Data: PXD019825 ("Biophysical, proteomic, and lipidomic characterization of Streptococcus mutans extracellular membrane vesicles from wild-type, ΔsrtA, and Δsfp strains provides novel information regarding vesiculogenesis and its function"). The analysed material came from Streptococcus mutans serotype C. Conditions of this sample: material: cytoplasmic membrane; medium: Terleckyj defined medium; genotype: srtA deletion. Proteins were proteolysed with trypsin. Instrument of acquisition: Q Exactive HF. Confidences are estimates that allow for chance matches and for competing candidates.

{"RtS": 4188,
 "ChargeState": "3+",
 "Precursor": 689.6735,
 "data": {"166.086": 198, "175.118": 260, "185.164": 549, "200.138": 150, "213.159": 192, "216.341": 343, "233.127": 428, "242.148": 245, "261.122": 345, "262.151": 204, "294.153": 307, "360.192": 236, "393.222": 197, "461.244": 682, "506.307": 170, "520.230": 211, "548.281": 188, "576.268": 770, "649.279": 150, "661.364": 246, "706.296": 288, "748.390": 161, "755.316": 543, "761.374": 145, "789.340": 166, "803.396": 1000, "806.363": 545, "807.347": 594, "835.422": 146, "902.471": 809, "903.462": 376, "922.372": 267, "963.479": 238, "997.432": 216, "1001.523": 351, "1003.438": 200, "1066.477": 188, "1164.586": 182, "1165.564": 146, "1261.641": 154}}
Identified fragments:
* 803.396 = y7+
* 902.471 = y8+
* 576.268 = y5+
* 461.244 = y4+
* 806.363 = b7+
* 233.127 = internal YP-CO
* 1001.523 = y9+
* 261.122 = internal YP
* 175.118 = y1+
* 242.148 = b2+
* 360.192 = y3+
* 1066.477 = b9+
* 1164.586 = y10+
* 789.340 = b7-NH3+
* 1261.641 = y11+
* 1165.564 = b10+
Ranked matches:
#1 LQQESGYPYVVNIDTANR, probability 99%
Precursor mass error: -4.0 ppm | Bond coverage: 10 of 17 | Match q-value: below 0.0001 | Protein: Ribonucleoside-diphosphate reductase (nrdE, A0AAX1K5T3) | Residues: 351-368
Probable second peptide in the scan: DRLYISSQTTFGSDDFSK/3 at m/z 689.66, with b4+ 548.281, b5+ 661.364, b6+ 748.390, y7+ 755.316, b7+ 835.422, b8+ 963.479